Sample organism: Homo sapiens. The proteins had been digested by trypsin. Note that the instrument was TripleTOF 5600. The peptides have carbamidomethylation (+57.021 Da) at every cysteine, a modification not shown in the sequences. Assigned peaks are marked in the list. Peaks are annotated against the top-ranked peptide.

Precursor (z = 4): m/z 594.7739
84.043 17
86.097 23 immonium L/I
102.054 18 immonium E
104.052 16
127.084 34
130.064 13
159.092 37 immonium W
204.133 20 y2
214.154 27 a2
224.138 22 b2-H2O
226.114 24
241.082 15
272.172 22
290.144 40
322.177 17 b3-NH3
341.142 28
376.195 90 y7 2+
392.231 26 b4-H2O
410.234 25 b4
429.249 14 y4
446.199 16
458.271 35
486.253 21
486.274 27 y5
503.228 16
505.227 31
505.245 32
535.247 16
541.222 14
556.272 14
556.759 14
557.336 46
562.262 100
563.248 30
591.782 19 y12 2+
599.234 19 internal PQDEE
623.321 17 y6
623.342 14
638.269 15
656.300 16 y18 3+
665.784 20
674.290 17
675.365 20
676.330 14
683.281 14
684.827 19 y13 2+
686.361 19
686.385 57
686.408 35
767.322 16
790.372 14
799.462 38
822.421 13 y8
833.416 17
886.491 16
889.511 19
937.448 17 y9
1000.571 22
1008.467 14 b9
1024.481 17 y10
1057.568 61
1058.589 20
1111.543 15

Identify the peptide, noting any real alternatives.
#1 QLPAPQDEEWASSDAQHGPQGK, high

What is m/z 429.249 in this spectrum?
The peak at m/z 429.249 comes from y4, that is, the last 4 residues (PQGK), charge 1+.